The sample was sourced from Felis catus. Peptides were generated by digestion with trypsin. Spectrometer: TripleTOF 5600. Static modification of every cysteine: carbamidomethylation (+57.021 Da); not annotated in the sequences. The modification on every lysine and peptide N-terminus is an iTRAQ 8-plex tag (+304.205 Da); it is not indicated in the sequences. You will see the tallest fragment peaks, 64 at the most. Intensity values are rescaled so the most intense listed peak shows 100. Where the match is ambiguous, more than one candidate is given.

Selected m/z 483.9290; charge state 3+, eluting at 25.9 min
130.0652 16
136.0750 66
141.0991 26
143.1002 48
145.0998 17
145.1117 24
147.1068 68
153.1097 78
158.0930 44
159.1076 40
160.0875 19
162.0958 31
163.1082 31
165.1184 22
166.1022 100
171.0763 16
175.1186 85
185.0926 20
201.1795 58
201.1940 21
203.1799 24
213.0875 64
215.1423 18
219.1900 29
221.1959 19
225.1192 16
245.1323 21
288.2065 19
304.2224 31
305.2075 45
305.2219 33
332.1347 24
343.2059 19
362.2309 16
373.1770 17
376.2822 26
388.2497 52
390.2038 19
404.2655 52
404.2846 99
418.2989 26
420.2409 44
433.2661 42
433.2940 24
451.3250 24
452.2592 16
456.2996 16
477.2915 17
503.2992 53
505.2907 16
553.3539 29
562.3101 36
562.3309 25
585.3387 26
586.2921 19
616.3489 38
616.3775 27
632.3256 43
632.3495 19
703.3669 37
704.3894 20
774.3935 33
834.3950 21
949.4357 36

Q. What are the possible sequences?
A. VPDMAEIQSR (confidence 99%)

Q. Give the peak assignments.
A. 404.28 (b1); 175.12 (y1); 503.30 (y4); 158.09 (y1-NH3); 632.33 (y5); 616.35 (b3); 703.37 (y6); 949.44 (y8); 376.28 (a1); 834.40 (y7); 390.20 (y3); 373.18 (y3-NH3)

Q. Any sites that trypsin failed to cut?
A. There are none.

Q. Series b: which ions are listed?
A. b1 and b3.

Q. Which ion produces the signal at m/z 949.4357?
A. The peak at m/z 949.4357 is the ion y8, which here means the last 8 residues (DMAEIQSR), charge 1+.